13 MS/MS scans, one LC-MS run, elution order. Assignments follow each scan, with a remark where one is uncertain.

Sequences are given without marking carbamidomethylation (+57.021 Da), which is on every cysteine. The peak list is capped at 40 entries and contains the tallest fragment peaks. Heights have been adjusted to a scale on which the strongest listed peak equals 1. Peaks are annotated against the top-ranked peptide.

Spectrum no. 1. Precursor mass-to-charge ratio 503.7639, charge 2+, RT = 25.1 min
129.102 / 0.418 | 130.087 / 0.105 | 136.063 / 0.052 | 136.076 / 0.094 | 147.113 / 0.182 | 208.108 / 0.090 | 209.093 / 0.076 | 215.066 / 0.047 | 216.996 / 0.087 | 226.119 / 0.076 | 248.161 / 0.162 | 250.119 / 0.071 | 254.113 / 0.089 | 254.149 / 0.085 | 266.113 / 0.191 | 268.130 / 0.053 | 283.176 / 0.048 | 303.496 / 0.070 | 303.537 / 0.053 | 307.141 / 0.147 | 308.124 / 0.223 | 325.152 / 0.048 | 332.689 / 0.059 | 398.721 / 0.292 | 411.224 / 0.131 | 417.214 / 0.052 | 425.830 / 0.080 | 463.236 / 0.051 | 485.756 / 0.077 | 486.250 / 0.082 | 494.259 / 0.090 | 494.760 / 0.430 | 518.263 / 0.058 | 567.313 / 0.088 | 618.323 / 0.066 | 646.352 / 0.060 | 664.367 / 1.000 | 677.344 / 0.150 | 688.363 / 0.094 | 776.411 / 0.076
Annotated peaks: {"y1-H2O": 129.102, "y1-NH3": 130.087, "y1": 147.113, "y2": 248.161, "prec-H2O++": 494.259, "prec-NH3++": 494.760, "y6": 677.344, "y7": 776.411}
Shortlist:
#1 AGTVTNDVTK as its M+1 isotope 0.80

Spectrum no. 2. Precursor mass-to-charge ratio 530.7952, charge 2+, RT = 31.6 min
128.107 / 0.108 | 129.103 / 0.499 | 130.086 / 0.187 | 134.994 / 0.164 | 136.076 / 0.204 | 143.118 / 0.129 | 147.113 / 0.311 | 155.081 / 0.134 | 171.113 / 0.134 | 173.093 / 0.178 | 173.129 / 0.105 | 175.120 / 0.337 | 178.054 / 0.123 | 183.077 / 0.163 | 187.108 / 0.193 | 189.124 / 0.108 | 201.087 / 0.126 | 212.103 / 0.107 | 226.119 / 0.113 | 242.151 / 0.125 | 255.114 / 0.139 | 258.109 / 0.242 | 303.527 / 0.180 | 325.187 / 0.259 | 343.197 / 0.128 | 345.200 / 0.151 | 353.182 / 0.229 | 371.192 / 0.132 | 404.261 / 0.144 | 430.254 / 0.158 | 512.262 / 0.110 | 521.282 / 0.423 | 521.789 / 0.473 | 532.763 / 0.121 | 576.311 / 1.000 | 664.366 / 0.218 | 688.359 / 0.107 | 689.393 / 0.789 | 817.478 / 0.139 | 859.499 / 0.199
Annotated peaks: {"int(GL-CO)": 143.118, "int(GL)": 171.113, "a2": 173.093, "y1": 175.120, "b2-H2O": 183.077, "b2": 201.087, "int(AGL)": 242.151, "b3": 258.109, "a4": 343.197, "y6++": 345.200, "b4-H2O": 353.182, "b4": 371.192, "y3": 404.261, "y8++": 430.254, "prec-H2O++": 521.282, "y5": 576.311, "y6": 689.393, "y8": 859.499}
Shortlist:
#1 EAGLLGDTKR as its M+1 isotope 0.99
Molecular formula: C44H78N14O16 | Monoisotopic mass: 1058.5720 Da | Bonds covered: 6 of 9 | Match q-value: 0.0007

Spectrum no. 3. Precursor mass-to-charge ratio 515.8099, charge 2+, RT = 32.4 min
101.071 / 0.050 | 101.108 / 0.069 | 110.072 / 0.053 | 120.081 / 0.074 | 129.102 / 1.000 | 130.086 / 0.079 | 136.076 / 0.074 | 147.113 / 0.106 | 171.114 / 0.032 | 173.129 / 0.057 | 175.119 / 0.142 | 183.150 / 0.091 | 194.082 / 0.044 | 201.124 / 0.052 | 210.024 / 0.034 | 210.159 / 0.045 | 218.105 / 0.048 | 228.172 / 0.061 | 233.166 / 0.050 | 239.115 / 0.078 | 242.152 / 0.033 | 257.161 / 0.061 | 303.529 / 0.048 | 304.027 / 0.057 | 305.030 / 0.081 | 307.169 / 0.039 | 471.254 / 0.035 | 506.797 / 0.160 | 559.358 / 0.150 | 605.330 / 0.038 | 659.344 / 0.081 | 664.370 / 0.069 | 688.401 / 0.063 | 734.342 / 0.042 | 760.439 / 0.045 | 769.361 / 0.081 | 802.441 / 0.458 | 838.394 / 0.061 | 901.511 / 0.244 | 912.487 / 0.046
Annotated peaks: {"a1": 101.108, "y1": 175.119, "b2-H2O": 210.159, "b2": 228.172, "b4": 471.254, "prec-NH3++": 506.797, "y5": 559.358, "y6": 688.401, "y7": 802.441, "y8": 901.511}
Shortlist:
#1 KVNEGLLTR as its M+1 isotope 0.99
Molecular formula: C44H80N14O14 | Monoisotopic mass: 1028.5978 Da | Bonds covered: 5 of 8 | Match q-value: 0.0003

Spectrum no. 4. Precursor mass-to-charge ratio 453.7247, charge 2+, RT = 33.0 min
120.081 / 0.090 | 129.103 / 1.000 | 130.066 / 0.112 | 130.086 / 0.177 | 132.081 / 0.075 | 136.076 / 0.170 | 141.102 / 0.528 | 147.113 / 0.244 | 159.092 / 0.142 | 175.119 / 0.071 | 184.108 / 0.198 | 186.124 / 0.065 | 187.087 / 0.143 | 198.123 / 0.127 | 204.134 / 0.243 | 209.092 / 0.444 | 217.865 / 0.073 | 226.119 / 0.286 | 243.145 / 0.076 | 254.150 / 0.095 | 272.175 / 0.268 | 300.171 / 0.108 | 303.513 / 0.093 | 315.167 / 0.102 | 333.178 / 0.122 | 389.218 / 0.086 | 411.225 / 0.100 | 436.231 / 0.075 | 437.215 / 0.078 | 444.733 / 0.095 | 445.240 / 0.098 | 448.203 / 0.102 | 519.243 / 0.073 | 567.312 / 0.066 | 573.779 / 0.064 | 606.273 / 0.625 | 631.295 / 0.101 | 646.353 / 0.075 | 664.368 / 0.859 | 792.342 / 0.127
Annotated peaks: {"y1-H2O": 129.103, "y1-NH3": 130.086, "y1": 147.113, "W immonium": 159.092, "y2-H2O": 186.124, "y2": 204.134, "a2": 272.175, "b2": 300.171, "y3-H2O": 315.167, "y3": 333.178, "y4": 448.203, "y5": 519.243, "y6": 606.273, "y7": 792.342}
Shortlist:
#1 LWSADEGK as its M+1 isotope 0.99
Molecular formula: C40H60N10O14 | Monoisotopic mass: 904.4290 Da | Bonds covered: 7 of 7 | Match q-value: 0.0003

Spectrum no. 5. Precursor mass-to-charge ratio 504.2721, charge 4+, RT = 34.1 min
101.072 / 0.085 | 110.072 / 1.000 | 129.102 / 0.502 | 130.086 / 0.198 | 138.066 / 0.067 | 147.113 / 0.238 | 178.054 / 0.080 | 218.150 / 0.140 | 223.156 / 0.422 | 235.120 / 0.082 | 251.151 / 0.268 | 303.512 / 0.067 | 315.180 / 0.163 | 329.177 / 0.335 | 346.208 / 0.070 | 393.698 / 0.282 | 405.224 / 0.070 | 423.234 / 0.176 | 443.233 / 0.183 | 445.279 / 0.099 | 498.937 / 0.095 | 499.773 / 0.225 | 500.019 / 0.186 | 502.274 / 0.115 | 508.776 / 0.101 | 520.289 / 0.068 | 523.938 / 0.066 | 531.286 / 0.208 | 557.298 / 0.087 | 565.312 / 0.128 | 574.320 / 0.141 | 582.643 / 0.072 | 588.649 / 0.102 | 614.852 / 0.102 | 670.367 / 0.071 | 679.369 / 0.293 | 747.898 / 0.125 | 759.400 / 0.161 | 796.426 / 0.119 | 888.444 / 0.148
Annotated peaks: none made
Shortlist: unidentified

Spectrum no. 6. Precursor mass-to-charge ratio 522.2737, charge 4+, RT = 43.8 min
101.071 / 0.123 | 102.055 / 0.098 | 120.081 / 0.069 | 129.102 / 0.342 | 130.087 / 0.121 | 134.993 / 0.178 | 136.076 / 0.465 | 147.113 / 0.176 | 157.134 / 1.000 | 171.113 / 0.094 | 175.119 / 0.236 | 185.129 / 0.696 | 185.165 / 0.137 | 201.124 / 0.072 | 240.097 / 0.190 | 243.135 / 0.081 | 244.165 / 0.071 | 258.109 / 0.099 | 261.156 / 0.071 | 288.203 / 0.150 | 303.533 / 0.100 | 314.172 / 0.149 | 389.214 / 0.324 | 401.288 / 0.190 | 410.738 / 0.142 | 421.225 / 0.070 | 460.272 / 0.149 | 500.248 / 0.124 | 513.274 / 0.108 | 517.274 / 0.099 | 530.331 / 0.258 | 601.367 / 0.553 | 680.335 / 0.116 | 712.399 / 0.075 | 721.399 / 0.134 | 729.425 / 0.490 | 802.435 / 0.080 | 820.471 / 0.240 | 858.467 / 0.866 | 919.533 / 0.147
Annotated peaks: {"Q immonium": 101.071, "y1-H2O": 129.102, "y1-NH3": 130.087, "Y immonium": 136.076, "y1": 147.113, "y2": 261.156, "y4": 389.214, "b8++": 410.738, "b9++": 460.272, "y5-NH3": 500.248, "y5": 517.274, "y6": 680.335, "b7": 721.399, "b8": 820.471, "b9": 919.533}
Shortlist:
#1 KHGIDGLVVIGGDGSYQGANK as its M+1 isotope 0.90
Molecular formula: C90H145N27O30 | Monoisotopic mass: 2084.0651 Da | Bonds covered: 8 of 20 | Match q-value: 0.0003

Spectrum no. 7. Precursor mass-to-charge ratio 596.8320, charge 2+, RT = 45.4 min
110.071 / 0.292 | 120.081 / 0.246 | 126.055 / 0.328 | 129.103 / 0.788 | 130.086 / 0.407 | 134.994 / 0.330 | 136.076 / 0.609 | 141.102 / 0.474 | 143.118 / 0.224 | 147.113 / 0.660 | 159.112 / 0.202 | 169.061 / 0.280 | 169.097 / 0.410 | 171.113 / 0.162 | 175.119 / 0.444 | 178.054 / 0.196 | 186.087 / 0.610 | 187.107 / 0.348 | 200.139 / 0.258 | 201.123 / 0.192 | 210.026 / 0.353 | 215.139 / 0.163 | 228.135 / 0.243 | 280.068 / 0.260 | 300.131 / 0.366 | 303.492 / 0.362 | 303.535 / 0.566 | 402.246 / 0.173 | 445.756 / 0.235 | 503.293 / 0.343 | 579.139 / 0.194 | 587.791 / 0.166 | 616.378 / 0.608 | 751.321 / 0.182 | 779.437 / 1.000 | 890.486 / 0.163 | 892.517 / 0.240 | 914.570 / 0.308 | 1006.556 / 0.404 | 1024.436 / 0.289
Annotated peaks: {"Y immonium": 136.076, "b2-NH3": 169.061, "y1": 175.119, "b2": 186.087, "b3": 300.131, "y3": 402.246, "y4": 503.293, "y5": 616.378, "y6": 779.437, "y7": 892.517, "y8": 1006.556}
Shortlist:
#1 GQNLYLTINR as its M+1 isotope 0.99
Molecular formula: C52H86N16O16 | Monoisotopic mass: 1190.6408 Da | Bonds covered: 7 of 9 | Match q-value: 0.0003

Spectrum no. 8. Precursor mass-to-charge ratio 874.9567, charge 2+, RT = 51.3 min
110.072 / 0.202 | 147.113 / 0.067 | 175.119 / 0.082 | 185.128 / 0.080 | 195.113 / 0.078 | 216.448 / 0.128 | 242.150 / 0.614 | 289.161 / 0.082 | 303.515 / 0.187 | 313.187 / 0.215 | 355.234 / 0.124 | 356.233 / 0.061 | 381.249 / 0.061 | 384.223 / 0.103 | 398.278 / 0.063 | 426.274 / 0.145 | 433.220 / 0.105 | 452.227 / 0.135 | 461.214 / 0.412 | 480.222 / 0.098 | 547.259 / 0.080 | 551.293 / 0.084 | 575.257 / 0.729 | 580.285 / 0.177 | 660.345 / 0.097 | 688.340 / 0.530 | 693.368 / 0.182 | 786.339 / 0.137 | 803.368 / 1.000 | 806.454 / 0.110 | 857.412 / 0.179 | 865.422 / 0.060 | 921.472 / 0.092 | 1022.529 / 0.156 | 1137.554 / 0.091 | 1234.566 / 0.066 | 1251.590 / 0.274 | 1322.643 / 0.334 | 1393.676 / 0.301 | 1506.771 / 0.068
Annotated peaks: {"y1": 175.119, "int(AI)": 185.128, "b3": 242.150, "y2": 289.161, "b4": 355.234, "a5": 398.278, "b5": 426.274, "y3": 452.227, "y4": 580.285, "y12-H2O++": 688.340, "y5": 693.368, "y6": 806.454, "y7": 921.472, "y8": 1022.529, "y9": 1137.554, "y10-NH3": 1234.566, "y10": 1251.590, "y11": 1322.643, "y12": 1393.676, "y13": 1506.771}
Shortlist:
#1 GAILAANDTDILQYNR as its M+1 isotope 0.90
#2 GAIIAANDTDILQYNR as its M+1 isotope 0.10
These differ only by I and L, which have the same mass.
Molecular formula: C75H122N22O26 | Monoisotopic mass: 1746.8901 Da | Bonds covered: 13 of 15

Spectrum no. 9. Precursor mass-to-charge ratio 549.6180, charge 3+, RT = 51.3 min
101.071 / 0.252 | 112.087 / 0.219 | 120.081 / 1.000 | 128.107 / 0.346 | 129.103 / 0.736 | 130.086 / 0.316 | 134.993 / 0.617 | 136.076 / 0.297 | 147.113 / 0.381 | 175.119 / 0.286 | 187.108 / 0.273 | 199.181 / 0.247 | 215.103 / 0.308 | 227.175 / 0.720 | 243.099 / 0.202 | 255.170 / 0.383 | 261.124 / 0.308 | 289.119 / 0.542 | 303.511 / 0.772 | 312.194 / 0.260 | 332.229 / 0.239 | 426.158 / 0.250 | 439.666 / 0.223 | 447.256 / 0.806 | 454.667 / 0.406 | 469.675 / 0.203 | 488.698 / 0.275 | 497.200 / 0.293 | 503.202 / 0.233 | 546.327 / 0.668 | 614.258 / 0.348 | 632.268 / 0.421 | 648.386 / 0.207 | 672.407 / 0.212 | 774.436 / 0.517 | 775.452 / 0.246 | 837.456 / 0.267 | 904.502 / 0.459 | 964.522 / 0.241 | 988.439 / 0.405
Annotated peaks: {"Q immonium": 101.071, "F immonium": 120.081, "y1-H2O": 129.103, "y1-NH3": 130.086, "y1": 147.113, "y3": 332.229, "y4": 447.256, "b7-H2O": 614.258, "b7": 632.268, "y7": 774.436, "b10": 988.439}
Shortlist:
#1 TN(deam)GGPGFLQDVLDGKK 0.85
Molecular formula: C72H115N19O25 | Monoisotopic mass: 1645.8312 Da | Mass error: +0.6 ppm | Bonds covered: 6 of 15 | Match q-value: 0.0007

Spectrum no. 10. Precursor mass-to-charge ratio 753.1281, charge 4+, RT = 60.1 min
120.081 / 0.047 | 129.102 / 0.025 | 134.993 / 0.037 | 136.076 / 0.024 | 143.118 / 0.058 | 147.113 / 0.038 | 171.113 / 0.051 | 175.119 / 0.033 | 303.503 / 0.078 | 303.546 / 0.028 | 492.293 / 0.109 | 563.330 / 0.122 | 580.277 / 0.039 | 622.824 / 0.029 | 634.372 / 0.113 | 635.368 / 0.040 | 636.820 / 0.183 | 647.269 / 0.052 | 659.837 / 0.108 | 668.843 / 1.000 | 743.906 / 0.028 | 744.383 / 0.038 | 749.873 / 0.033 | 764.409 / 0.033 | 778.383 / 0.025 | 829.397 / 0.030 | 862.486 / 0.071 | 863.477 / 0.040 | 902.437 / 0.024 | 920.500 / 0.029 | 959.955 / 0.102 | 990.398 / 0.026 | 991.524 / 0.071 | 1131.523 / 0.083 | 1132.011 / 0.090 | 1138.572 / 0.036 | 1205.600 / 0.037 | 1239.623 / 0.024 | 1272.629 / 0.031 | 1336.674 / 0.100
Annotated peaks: {"F immonium": 120.081, "y1": 175.119, "y4": 492.293, "y5": 563.330, "b11++": 580.277, "y6": 634.372, "b12++": 636.820, "int(PEGTFD)": 647.269, "b14++": 749.873, "b15++": 778.383, "y8": 862.486, "b17++": 902.437, "b18++": 959.955, "y9": 991.524, "b21++": 1131.523, "y11": 1205.600, "b12": 1272.629}
Shortlist:
#1 KFADRPDASGNIPEGTFDVEDLAAGFIR as its M+1 isotope 0.90
Molecular formula: C133H202N36O44 | Monoisotopic mass: 3007.4676 Da | Bonds covered: 13 of 27 | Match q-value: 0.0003

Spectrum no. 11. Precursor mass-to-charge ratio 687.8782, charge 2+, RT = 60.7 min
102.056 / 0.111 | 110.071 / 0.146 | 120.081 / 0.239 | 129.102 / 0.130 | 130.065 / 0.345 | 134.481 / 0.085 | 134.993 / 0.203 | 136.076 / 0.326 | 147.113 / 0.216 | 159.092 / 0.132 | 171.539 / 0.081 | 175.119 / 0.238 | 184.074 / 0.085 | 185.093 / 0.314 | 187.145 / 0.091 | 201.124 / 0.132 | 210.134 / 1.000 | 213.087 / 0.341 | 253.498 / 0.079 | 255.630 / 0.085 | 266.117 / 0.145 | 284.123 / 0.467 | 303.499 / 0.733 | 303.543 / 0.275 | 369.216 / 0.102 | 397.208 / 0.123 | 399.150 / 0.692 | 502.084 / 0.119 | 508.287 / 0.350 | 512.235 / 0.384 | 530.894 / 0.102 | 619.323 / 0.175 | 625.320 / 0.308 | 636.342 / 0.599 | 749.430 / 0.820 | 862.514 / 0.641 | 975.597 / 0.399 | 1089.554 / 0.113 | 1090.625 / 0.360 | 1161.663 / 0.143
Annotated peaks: {"Y immonium": 136.076, "y1": 175.119, "a2": 185.093, "b2": 213.087, "b3": 284.123, "int(PADL)": 397.208, "b4": 399.150, "y4": 508.287, "b5": 512.235, "y5-NH3": 619.323, "b6": 625.320, "y5": 636.342, "y6": 749.430, "y7": 862.514, "y8": 975.597, "y9": 1090.625, "y10": 1161.663}
Shortlist:
#1 DPADLLIQGLYR as its M+1 isotope 0.99
Molecular formula: C62H100N16O19 | Monoisotopic mass: 1372.7351 Da | Bonds covered: 8 of 11 | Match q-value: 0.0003

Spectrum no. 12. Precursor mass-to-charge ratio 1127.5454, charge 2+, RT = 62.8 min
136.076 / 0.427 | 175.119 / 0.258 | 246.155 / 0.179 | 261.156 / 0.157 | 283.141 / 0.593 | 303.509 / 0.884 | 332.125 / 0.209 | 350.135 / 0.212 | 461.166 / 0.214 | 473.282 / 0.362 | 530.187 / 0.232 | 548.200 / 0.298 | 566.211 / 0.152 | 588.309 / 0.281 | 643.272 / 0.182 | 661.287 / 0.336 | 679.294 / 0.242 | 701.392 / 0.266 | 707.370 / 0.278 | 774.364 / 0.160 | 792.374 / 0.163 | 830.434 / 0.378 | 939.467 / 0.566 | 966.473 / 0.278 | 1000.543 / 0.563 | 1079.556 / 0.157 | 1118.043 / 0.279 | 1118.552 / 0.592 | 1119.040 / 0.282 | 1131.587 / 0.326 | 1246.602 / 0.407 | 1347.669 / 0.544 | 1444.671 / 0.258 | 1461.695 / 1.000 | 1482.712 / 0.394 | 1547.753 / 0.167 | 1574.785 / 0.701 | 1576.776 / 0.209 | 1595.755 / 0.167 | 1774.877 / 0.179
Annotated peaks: {"Y immonium": 136.076, "y1": 175.119, "y2": 246.155, "b3-H2O": 332.125, "b3": 350.135, "b4-H2O": 461.166, "y4": 473.282, "b5-H2O": 548.200, "b5": 566.211, "y5": 588.309, "b6-H2O": 661.287, "b6": 679.294, "y6": 701.392, "b7-H2O": 774.364, "b7": 792.374, "y7": 830.434, "y9": 1000.543, "prec-H2O++": 1118.043, "prec-H2O++ isotope": 1118.552, "y10": 1131.587, "y11": 1246.602, "y12": 1347.669, "y13-NH3": 1444.671, "y13": 1461.695, "y14": 1574.785, "y16": 1774.877}
Shortlist:
#1 EGYESLLNTDMGLELDNLAR as its M+1 isotope 0.99
Molecular formula: C95H153N25O36S | Monoisotopic mass: 2252.0631 Da | Bonds covered: 15 of 19 | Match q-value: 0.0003

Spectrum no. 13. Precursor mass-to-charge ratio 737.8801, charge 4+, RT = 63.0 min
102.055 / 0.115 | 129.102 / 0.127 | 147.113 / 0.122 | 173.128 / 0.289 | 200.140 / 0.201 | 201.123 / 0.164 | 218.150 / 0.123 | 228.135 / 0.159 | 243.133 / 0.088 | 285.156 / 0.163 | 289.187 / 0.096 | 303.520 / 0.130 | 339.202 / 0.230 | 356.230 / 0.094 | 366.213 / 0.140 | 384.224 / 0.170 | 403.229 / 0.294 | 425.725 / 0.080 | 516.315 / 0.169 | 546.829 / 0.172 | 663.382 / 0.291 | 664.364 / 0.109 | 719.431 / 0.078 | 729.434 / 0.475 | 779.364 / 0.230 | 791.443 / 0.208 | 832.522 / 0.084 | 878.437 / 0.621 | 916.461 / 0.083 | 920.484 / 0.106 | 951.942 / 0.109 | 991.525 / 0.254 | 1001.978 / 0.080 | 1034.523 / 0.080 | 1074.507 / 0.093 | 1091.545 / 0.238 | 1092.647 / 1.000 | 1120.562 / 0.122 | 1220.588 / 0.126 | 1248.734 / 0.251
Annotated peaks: {"E immonium": 102.055, "y1-H2O": 129.102, "y1": 147.113, "a2": 173.128, "y2-H2O": 200.140, "b2": 201.123, "y2": 218.150, "y26+++": 916.461, "y18++": 951.942}
Shortlist:
#1 SILGLFTTLVGGHAYELHVHGPDADEAK as its M+1 isotope 0.60

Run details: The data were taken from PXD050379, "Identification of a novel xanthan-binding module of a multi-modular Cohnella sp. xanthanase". The specimen is from Cohnella sp. Recorded for this sample: strain: 56 VKM B-36720; genome: JAZDQE000000000; material: culture supernatant (secretome); extract: in-gel tryptic digest. Digestion of the proteins employed trypsin. Acquisition details: instrument Q Exactive HF, fragmentation HCD.